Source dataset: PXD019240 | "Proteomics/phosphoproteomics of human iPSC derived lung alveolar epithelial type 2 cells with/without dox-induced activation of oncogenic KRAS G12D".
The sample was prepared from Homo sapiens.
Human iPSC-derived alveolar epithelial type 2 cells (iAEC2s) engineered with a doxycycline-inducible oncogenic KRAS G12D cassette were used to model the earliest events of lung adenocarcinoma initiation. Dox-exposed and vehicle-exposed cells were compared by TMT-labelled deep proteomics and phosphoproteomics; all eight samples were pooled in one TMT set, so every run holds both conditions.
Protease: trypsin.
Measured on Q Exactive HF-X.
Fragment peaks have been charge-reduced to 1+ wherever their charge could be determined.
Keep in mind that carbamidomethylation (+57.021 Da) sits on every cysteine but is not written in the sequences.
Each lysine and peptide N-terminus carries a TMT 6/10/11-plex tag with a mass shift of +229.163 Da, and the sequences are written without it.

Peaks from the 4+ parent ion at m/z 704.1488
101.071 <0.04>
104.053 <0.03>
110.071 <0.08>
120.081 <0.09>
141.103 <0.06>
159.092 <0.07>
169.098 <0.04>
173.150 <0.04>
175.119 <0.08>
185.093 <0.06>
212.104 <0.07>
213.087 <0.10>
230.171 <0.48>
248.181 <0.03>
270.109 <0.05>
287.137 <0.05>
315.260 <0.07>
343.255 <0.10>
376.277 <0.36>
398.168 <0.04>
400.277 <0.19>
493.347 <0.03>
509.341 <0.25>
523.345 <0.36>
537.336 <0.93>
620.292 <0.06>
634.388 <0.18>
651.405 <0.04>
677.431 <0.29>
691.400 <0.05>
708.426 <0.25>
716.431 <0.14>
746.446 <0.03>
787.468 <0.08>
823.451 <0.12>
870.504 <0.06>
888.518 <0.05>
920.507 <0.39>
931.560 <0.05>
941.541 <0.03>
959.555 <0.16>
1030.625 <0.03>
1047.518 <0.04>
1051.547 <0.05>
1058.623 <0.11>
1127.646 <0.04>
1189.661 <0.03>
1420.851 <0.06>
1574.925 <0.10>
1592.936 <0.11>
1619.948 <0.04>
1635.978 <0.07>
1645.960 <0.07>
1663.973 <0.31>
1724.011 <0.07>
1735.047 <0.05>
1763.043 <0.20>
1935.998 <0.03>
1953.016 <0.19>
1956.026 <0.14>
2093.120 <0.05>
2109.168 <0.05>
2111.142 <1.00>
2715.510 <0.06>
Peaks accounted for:
- 101.071: Imm-Q
- 104.053: Imm-M
- 110.071: Imm-H
- 120.081: Imm-F
- 141.103: PA-CO internal
- 169.098: PA internal
- 185.093: PD-CO internal
- 212.104: PN internal
- 213.087: PD internal
- 230.171: cleaved tag
- 270.109: PDG internal
- 315.260: a1
- 343.255: b1
- 376.277: y1
- 398.168: PDGQ internal
- 400.277: b2
- 509.341: a3
- 523.345: y2
- 537.336: b3
- 634.388: b4
- 651.405: y3
- 691.400: y4-NH3
- 708.426: y4
- 716.431: PNFK internal
- 746.446: b10²⁺
- 787.468: PNFKA internal
- 823.451: y5
- 888.518: PNFKAT internal
- 920.507: y6
- 1051.547: y7
- 1420.851: b9
- 1574.925: b11-H2O
- 1592.936: b11
- 1635.978: a12
- 1645.960: b12-H2O
- 1663.973: b12
- 1735.047: a13
- 1763.043: b13
- 2109.168: y15
Best hit: IGHPAPNFKATAVMPDGQFK
Confidence in the match: firm
Alternative assignments: none
Theoretical neutral mass: 2812.5667 Da
Error: -0.2 ppm
Matched intensity: 68%
Cleavages seen: 16 of 19
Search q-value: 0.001
Organism: Homo sapiens
Residues the ladder does not order: P6-K9